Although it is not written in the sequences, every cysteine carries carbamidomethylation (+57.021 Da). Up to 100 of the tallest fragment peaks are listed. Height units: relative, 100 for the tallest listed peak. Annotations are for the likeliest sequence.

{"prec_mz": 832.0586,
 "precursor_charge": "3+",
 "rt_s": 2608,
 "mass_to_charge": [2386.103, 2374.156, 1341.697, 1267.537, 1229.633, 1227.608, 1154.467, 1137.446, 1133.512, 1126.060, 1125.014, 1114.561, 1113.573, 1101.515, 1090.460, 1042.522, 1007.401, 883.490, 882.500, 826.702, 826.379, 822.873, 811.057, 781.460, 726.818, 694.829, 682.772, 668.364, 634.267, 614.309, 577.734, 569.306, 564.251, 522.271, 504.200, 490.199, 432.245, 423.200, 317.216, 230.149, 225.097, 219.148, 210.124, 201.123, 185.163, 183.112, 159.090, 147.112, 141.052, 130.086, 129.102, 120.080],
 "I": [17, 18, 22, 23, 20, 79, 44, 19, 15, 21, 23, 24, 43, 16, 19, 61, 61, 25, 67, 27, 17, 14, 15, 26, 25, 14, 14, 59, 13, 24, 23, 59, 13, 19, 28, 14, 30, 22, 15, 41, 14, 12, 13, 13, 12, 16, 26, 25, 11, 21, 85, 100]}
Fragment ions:
* 147.112 = y1+
* 317.216 = y3+
* 432.245 = y4+
* 569.306 = y5+
* 668.364 = y6+
* 781.460 = y7+
* 882.500 = y8+
* 1042.522 = y9+
* 1113.573 = y10+
* 1227.608 = y11+
* 614.309 = y11++
* 230.149 = b2+
* 1007.401 = b8+
* 504.200 = b8++
* 1154.467 = b9+
* 577.734 = b9++
* 1267.537 = b10+
* 634.267 = b10++
* 726.818 = b12++
* 1125.014 = b19++
* 129.102 = y1-H2O+
* 130.086 = y1-NH3+
* 1090.460 = b9-CH4SO+
* 1137.446 = b9-NH3+
* 826.379 = prec-NH3+++
* 423.200 = internal VHDA
* 120.080 = immonium F
First choice: TKEEEM[Oxidation]NEFINACTLVHDAVK
Estimated confidence: 99%
Mods: oxidation on M6
Calculated mass: 2493.1516 Da
Matched intensity: 71%
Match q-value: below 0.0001
Taxon: Caenorhabditis elegans
Measured neutral mass: 2493.154 Da

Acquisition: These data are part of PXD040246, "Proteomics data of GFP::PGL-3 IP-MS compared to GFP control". In terms of species, the sample is from Caenorhabditis elegans. Conditions of this sample: material: embryos; treatment: heat stress (26 °C); extract: GFP-Trap immunoprecipitation. enzyme=trypsin. Mass spectrometer: Orbitrap Exploris 480. Fragmentation method: HCD.